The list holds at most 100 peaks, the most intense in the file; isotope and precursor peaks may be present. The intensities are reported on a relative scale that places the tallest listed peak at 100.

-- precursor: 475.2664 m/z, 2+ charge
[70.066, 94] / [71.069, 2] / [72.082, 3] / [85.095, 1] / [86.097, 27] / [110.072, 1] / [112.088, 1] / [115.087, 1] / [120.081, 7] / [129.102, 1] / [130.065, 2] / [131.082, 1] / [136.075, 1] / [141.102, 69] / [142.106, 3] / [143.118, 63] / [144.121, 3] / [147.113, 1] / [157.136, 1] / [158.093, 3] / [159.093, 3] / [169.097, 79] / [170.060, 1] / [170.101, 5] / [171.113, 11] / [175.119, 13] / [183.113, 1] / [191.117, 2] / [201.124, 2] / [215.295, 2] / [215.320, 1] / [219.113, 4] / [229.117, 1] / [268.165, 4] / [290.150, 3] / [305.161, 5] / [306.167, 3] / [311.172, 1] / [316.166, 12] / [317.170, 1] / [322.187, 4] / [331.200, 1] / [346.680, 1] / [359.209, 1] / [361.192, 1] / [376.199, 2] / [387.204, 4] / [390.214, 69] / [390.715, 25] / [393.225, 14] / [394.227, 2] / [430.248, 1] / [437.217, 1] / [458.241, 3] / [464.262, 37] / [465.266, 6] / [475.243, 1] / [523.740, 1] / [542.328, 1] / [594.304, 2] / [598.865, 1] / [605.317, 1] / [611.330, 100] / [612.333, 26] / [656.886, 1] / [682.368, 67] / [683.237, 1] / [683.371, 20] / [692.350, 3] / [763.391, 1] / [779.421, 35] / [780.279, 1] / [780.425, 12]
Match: GLPAFAAFR, probability 99%
PTMs: none; Calculated mass: 948.5181 Da; Error: +0.1 ppm; Matched intensity: 95%; Cleavages seen: 7 of 8; Taxon: Frankia alni; Order taken from the database: G1-L2
Ion assignments: y1 at 175.119, y2 at 322.187, y3 at 393.225, y4 at 464.262, y5 at 611.330, y6 at 682.368, y7 at 779.421, y7^2 at 390.214, b2 at 171.113, b3 at 268.165, y1-NH3 at 158.093, y2-NH3 at 305.161, y3-NH3 at 376.199, y5-NH3 at 594.304, a2 at 143.118, internal PA-CO at 141.102, internal PA at 169.097, internal AF-CO at 191.117, internal AF at 219.113, internal AFA at 290.150, internal PAF at 316.166, internal PAFA at 387.204, internal FAAF at 437.217, internal PAFAA at 458.241, immonium P at 70.066, immonium L/I at 86.097, immonium R-NH3 at 112.088, immonium F at 120.081, immonium P M+1 at 71.069, internal PA-CO M+1 at 142.106, a2 M+1 at 144.121, internal PA M+1 at 170.101, internal PAF M+1 at 317.170, y7^2 M+1 at 390.715, y3 M+1 at 394.227, y4 M+1 at 465.266, y5 M+1 at 612.333, y6 M+1 at 683.371, y7 M+1 at 780.425

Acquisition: The specimen is from Frankia alni ACN14a. The sample: strain: ACN14a. The protein sample was treated with trypsin for digestion. The measurements were made on Q Exactive.